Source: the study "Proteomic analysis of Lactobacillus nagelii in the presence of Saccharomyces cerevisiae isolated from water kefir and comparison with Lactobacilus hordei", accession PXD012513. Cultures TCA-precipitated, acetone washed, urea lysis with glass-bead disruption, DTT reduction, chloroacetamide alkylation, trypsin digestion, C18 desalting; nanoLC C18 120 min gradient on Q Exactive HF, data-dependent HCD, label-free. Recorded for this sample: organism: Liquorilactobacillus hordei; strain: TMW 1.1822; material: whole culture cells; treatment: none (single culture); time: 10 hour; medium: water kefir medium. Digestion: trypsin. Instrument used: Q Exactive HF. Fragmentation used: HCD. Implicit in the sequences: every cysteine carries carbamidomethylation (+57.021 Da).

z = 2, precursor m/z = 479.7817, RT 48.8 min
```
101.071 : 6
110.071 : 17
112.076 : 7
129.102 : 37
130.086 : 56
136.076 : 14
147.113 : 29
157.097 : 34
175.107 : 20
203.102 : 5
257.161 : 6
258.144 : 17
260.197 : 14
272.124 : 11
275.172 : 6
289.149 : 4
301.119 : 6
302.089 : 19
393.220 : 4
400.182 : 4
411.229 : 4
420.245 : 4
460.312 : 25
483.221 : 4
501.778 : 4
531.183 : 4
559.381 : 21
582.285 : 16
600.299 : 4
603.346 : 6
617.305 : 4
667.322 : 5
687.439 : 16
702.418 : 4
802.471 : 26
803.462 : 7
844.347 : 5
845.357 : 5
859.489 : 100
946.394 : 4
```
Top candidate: VGDQVTVLK
Estimated confidence: very strong
Mods: none
Theoretical neutral mass: 957.5495 Da
Intensity explained: 69%
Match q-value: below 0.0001
Precursor neutral mass: 957.549 Da
Peak identities:
```
101.071 : 6 = imm(Q)
110.071 : 17 = none
112.076 : 7 = none
129.102 : 37 = a2
130.086 : 56 = y1-NH3
136.076 : 14 = none
147.113 : 29 = y1
157.097 : 34 = b2
175.107 : 20 = none
203.102 : 5 = none
257.161 : 6 = none
258.144 : 17 = none
260.197 : 14 = y2
272.124 : 11 = b3
275.172 : 6 = none
289.149 : 4 = none
301.119 : 6 = none
302.089 : 19 = none
393.220 : 4 = y7-NH3++
400.182 : 4 = b4
411.229 : 4 = none
420.245 : 4 = none
460.312 : 25 = y4
483.221 : 4 = none
501.778 : 4 = none
531.183 : 4 = none
559.381 : 21 = y5
582.285 : 16 = b6-H2O
600.299 : 4 = b6
603.346 : 6 = none
617.305 : 4 = none
667.322 : 5 = none
687.439 : 16 = y6
702.418 : 4 = none
802.471 : 26 = y7
803.462 : 7 = none
844.347 : 5 = none
845.357 : 5 = none
859.489 : 100 = y8
946.394 : 4 = none
```